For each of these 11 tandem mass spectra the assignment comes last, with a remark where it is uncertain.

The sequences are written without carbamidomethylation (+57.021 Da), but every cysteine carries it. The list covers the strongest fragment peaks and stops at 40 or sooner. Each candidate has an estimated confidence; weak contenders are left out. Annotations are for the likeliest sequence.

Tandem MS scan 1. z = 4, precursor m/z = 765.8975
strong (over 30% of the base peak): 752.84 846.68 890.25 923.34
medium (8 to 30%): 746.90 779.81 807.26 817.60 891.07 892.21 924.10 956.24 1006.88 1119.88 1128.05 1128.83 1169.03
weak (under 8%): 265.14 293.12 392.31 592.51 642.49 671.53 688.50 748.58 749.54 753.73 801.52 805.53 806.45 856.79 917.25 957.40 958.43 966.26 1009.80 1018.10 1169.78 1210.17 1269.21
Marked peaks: y10(2+) 592.51 | b7 642.49 | y17(3+) 671.53 | y19-H2O(3+) 746.90 | y19(3+) 752.84 | b8 805.53 | b8 iso1 806.45 | y20(3+) 807.26 | b16(2+) 846.68 | y14(2+) 856.79 | y16(2+) 956.24 | y17(2+) 1006.88 | y19-H2O(2+) 1119.88 | y19(2+) 1128.83 | y20(2+) 1210.17
Interpretation: VAAADTIYPFTQAENVWLPNKNDIIEK 0.90
Mass error: +0.2 ppm

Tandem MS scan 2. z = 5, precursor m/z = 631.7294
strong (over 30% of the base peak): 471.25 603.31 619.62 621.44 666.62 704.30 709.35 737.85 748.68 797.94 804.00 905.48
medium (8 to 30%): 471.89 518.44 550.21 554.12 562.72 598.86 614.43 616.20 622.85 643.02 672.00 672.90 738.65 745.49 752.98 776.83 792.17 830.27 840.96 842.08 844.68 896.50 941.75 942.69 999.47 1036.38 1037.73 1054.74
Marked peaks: y8(2+) 471.25 | b4 or b14-H2O(3+) 518.44 | y5-H2O or b5-H2O 614.43 | y17(3+) 643.02 | y18(3+) 666.62 | y19(3+) 704.30 | y20(3+) 737.85 | y6 745.49 | y22(3+) 804.00 | y7 844.68 | y8 or b17-H2O(2+) 941.75
Interpretation: KQFNNNPTTIAGFHLDTDQAPVLDELKK 0.90
Mass error: +0.4 ppm

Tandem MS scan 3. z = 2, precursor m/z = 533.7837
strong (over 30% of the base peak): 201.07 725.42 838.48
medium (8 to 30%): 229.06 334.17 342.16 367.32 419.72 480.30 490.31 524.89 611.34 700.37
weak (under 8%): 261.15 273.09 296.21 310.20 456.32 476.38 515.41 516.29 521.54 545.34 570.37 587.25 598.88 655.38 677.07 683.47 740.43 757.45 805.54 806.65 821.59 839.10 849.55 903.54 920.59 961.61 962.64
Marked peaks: a2 201.07 | b2 229.06 | y2 310.20 | b3 342.16 | y3 367.32 | y7(2+) 419.72 | b4 456.32 | y8(2+) 476.38 | y4 480.30 | parent-H2O(2+) 524.89 | b5-NH3 570.37 | b5 587.25 | y5 611.34 | b6-NH3 683.47 | b6 700.37 | y6 725.42 | b7-NH3 740.43 | b7 757.45 | y7 838.48 | b8-NH3 903.54 | b8 920.59
Interpretation: DLINMIGYK 0.99
Mass error: -0.0 ppm

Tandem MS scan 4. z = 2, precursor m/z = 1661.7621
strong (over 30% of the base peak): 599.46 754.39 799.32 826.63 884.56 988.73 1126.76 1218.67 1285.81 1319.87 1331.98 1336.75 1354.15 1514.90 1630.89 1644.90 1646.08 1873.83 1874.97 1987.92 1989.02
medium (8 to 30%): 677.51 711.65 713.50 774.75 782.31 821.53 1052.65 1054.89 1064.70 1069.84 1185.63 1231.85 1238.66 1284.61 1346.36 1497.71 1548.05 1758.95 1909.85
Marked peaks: y5 599.46 | y6 713.50 | b8-NH3 799.32 | y7 826.63 | b12-H2O 1218.67 | y11 1284.61 | y17 1987.92 | y17 iso1 1989.02
Interpretation: TNTNVTNAGYSLVDDEDDNSENQINPELIK 0.60; alternatively none of these 0.40

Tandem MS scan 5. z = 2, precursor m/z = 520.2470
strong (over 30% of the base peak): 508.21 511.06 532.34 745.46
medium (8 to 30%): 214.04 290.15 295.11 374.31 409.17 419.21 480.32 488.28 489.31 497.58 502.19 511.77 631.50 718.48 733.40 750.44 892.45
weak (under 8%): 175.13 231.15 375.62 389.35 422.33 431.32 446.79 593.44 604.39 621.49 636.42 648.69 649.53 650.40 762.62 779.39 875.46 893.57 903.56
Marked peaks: y1 175.13 | y2 290.15 | b2 295.11 | b3 409.17 | y3 419.21 | y7(2+) 446.79 | b4 508.21 | parent-H2O(2+) 511.06 | y4 532.34 | a5 593.44 | b5-NH3 604.39 | b5 621.49 | y5 631.50 | b6-NH3 733.40 | y6 745.46 | b6 750.44 | y7-NH3 875.46 | y7 892.45 | y7 iso1 893.57
Interpretation: FM[Oxidation]NVLEDR 0.99
Mass error: -0.9 ppm

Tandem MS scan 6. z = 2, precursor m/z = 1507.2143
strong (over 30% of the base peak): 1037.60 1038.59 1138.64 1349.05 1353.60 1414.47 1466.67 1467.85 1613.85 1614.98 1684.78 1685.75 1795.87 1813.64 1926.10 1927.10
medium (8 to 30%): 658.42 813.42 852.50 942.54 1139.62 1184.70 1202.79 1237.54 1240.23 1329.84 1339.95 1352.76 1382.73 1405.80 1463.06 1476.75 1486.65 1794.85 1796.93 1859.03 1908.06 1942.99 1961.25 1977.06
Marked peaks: y7 852.50 | y9 1037.60 | y9 iso1 1038.59 | y10 1138.64 | y10 iso1 1139.62 | b12-NH3 1184.70 | y11 1237.54 | b13 1329.84 | y25-H2O(2+) 1339.95 | y25(2+) 1349.05 | y12 1352.76 | y26(2+) 1414.47 | y13 1466.67 | y13 iso1 1467.85 | y14 1613.85 | y14 iso1 1614.98 | y15 1684.78 | y15 iso1 1685.75 | y16-H2O 1794.85 | y16-NH3 1795.87 | y16-NH3 iso1 1796.93 | b18-NH3 1859.03 | y17-H2O 1908.06 | y17 1926.10 | y17 iso1 1927.10 | b19 1977.06
Interpretation: SVMGSGSLQQIIQAFNDVTGQDTTDWSK 0.90
Mass error: +0.2 ppm

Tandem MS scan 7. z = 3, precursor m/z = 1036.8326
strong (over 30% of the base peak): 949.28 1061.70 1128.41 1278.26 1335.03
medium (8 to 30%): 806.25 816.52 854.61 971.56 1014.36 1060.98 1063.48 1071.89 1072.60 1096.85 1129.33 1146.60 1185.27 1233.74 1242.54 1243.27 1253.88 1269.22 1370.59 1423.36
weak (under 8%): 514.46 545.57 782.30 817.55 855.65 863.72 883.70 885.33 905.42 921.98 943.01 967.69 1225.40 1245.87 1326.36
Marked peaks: y9(2+) 545.57 | y7 816.52 | y7 iso1 817.55 | b9 854.61 | b9 iso1 855.65 | b10 967.69 | y17(2+) 1014.36 | y18(2+) 1071.89 | y9-NH3 1072.60 | y19(2+) 1128.41 | y21(2+) 1242.54
Interpretation: AAVEAIADLIDSSELNEDYCIPGPFDKR 0.90
Mass error: +0.1 ppm

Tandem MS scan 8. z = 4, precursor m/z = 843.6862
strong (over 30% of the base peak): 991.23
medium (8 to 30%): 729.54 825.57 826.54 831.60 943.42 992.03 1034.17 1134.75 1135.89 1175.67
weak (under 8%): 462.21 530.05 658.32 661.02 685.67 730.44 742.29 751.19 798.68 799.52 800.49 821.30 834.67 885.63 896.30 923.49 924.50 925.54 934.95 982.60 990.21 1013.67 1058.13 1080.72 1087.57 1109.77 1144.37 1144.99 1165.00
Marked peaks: y8 885.63 | y20(2+) 1087.57 | y21(2+) 1144.99
Interpretation: ANSNLLNGVTVDYYGAPTPVQQLASINVPEAR 0.60; alternatively none of these 0.40

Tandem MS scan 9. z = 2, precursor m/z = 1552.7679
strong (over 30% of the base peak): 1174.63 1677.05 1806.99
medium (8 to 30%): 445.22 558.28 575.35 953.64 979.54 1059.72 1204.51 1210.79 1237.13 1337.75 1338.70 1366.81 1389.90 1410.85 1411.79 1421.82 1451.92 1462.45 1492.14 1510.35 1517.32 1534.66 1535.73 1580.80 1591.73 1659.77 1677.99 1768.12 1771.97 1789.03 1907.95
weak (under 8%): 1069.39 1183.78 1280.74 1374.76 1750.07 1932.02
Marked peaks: y4-NH3 445.22 | y5-NH3 558.28 | y5 575.35 | y10 1059.72 | y11 1174.63 | y12 1337.75 | y12 iso1 1338.70 | b13-H2O 1410.85 | y15-NH3 1659.77 | y15 1677.05 | y15 iso1 1677.99 | b16-H2O 1750.07 | b16 1768.12 | y16-NH3 1789.03
Interpretation: VVITAQTINEETEPELYDAEGNLINNSK 0.90
Mass error: +0.5 ppm

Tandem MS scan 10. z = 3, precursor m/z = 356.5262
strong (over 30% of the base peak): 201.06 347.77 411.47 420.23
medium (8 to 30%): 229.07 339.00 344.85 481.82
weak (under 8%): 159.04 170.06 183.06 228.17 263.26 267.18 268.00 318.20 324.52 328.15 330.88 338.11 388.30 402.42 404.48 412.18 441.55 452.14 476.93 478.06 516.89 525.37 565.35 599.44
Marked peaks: a2 201.06 | b2 229.07 | b3-H2O 339.00 | y3 388.30 | y6(2+) 420.23 | y7(2+) 476.93 | y4 525.37
Interpretation: DIQWHQIK 0.95
Mass error: +0.7 ppm

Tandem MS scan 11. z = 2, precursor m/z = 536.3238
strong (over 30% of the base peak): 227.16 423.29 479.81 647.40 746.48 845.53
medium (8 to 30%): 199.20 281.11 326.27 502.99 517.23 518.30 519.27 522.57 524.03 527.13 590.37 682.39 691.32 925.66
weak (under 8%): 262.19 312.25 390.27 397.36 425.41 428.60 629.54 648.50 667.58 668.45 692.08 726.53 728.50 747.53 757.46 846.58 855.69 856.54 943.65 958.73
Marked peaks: a2 199.20 | b2 227.16 | y2 262.19 | b3 326.27 | y3 390.27 | a4 397.36 | y8(2+) 423.29 | b4 425.41 | y9(2+) 479.81 | y4 519.27 | parent-H2O(2+) 527.13 | y5 590.37 | y6 647.40 | y6 iso1 648.50 | b7 682.39 | y7-H2O 728.50 | y7 746.48 | y7 iso1 747.53 | y8 845.53 | y8 iso1 846.58 | b9 925.66 | y9 958.73
Interpretation: ILVVGAEKDK 0.99
Mass error: -0.5 ppm

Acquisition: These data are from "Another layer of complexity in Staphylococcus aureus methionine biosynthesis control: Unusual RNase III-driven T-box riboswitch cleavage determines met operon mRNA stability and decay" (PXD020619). The sample derives from Staphylococcus aureus subsp. aureus str. Newman. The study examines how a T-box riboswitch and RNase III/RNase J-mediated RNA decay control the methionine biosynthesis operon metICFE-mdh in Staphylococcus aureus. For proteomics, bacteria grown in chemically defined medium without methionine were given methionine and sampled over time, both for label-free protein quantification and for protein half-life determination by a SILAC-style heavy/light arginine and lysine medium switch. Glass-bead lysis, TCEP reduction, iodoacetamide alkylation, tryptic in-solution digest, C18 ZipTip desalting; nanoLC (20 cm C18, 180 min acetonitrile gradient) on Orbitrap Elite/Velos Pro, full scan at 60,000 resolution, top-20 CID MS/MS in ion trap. The peptides result from digestion with trypsin. Fragments were measured at unit resolution, so match them within 0.5 m/z.